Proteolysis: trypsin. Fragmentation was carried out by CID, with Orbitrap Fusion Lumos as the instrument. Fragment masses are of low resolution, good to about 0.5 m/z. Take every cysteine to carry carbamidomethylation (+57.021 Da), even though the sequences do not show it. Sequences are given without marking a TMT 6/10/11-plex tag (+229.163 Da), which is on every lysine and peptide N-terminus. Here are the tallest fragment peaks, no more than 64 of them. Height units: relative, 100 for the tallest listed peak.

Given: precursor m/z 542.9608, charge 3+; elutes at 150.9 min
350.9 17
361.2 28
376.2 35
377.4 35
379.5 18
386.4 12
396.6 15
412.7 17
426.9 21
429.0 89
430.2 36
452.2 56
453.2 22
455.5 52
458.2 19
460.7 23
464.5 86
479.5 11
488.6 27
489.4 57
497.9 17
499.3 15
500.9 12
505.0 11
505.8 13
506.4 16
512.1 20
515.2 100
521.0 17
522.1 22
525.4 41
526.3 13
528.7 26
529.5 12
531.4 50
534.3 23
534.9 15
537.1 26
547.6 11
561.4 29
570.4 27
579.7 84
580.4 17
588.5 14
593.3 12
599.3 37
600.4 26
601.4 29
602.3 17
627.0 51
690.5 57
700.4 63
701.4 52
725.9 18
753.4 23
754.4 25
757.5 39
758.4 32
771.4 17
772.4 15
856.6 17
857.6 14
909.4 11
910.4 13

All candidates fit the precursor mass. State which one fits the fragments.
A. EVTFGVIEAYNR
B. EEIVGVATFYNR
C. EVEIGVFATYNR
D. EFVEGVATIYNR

Answer: B (EEIVGVATFYNR).

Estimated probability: 99%
Explained peaks: y6^2 386.4 | b6^2 429.0 | y3 452.2 | y3 M+1 453.2 | b7-H2O^2 or y8-H2O^2 455.5 | b7^2 or y8^2 464.5 | b8^2 515.2 | y10^2 570.4 | b9^2 588.5 | y4 599.3 | b3 601.4 | y5 or b4 700.4 | b5 757.5 | y6 771.4 | b6 856.6